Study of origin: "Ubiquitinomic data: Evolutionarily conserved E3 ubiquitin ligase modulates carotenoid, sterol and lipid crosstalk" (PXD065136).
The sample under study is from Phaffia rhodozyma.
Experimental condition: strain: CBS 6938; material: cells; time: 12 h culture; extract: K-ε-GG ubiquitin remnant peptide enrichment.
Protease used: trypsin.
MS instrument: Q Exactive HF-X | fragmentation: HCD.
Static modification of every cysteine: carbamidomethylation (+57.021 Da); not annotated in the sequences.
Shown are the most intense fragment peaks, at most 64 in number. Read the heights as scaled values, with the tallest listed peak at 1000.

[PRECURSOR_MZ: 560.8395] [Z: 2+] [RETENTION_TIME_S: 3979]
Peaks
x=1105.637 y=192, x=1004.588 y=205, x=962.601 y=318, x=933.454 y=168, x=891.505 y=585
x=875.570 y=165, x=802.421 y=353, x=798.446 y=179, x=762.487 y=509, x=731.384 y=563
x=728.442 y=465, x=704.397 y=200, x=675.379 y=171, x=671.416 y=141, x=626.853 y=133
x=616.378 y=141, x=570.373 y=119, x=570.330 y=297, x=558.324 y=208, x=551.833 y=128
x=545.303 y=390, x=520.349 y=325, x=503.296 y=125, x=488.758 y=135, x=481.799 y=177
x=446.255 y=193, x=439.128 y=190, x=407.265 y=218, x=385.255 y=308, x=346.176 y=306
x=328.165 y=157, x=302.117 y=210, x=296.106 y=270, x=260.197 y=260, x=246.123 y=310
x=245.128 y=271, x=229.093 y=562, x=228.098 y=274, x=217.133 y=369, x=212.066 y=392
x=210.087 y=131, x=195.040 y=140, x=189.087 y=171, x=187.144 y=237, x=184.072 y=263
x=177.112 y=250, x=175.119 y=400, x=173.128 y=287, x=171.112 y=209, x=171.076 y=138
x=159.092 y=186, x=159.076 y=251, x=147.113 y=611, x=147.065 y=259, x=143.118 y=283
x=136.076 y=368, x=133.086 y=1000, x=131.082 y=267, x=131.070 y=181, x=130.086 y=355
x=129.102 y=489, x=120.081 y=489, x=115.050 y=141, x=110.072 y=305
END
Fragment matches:
147.113: y1
260.197: y2
407.265: y3
520.349: y4
762.487: y5
875.570: y6
962.601: y7
159.076: b2
129.102: y1-H2O
130.086: y1-NH3
228.098: b3-H2O
131.082: a2
551.833: precursor-H2O 2+
503.296: internal-K(gg)LF
616.378: internal-LK(gg)LF
120.081: imm(F)
Suggested sequence: GTSLK(gg)LFLK 99%
Mass error: -0.7 ppm; Share of listed intensity explained: 27%; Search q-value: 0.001; Protein match: Heat shock protein 90 (A0A0F7SUB3); Location: 171-179; Organism: Phaffia rhodozyma; Neutral mass: 1119.664 Da; Stretches of unproven order: G1-T2